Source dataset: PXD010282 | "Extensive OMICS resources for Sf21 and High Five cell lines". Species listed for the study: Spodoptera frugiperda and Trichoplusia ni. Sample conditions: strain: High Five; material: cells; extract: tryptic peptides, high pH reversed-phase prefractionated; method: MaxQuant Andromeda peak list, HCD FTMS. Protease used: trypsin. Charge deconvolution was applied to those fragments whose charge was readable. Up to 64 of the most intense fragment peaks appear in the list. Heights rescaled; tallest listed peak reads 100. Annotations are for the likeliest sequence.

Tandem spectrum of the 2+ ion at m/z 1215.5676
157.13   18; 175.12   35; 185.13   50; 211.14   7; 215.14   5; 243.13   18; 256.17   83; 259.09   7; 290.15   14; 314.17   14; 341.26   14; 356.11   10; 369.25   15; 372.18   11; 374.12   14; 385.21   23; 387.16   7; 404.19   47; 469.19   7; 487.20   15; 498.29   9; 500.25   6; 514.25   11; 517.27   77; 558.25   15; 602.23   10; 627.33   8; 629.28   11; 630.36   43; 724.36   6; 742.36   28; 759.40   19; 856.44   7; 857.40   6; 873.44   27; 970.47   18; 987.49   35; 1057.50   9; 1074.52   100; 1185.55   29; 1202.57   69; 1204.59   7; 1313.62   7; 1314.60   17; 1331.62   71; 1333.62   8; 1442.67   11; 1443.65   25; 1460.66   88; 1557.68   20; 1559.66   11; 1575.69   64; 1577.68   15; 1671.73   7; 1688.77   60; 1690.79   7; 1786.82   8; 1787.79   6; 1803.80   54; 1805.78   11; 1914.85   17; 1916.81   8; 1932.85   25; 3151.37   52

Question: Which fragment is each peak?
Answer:
mz,ion
175.12,y1
290.15,y2
404.19,y3
517.27,y4
630.36,y5
759.40,y6
873.44,y7
987.49,y8
1074.52,y9
1202.57,y10
1331.62,y11
1460.66,y12
1575.69,y13
1688.77,y14
1803.80,y15
1932.85,y16
185.13,b2
256.17,b3
369.25,b4
498.29,b5
627.33,b6
742.36,b7
970.47,b9
1443.65,b13
1671.73,b15
387.16,y3-NH3
500.25,y4-NH3
1057.50,y9-NH3
1185.55,y10-NH3
1313.62,y11-H2O
1314.60,y11-NH3
724.36,b7-H2O
157.13,a2
341.26,a4
215.14,internal LE-CO
243.13,internal LE
259.09,internal EE
314.17,internal ALE
356.11,internal EED-H2O
372.18,internal LEE
374.12,internal EED
385.21,internal AALE
487.20,internal LEED

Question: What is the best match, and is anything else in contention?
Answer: IAALEEDLDEEQSNNEILNDR
How sure: confident, 99%

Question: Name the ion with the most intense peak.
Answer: At m/z 1074.52 the ion is y9, which denotes the last 9 residues (SNNEILNDR), charge 1+.